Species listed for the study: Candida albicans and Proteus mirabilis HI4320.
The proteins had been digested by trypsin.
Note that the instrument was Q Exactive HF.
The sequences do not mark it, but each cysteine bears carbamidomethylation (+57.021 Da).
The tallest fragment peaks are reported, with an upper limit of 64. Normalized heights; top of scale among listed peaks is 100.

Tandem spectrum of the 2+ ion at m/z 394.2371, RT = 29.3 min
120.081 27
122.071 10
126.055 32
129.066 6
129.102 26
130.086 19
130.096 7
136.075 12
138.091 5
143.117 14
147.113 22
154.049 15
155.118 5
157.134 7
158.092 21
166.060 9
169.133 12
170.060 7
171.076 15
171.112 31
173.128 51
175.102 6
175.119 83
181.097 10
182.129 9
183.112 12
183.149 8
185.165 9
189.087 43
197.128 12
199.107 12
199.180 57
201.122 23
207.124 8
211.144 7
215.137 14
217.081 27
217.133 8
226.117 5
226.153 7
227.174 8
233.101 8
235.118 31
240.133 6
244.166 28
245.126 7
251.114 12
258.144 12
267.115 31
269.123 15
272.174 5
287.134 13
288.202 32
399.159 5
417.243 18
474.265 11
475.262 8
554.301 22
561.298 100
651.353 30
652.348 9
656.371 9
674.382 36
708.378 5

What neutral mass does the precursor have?
The expression (m/z − 1.00728) × 2 evaluates to 786.460 Da.

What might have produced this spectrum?
ILSGLER [near certain]

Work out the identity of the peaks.
561.298 is y(5); 175.119 is y(1); 199.180 is a(2); 674.382 is y(6); 158.092 is y(1)-NH3; 417.243 is y(3); 287.134 is y(2)-NH3; 258.144 is int. LSG; 474.265 is y(4); 656.371 is y(6)-H2O; 227.174 is b(2); 240.133 is int. LSG-H2O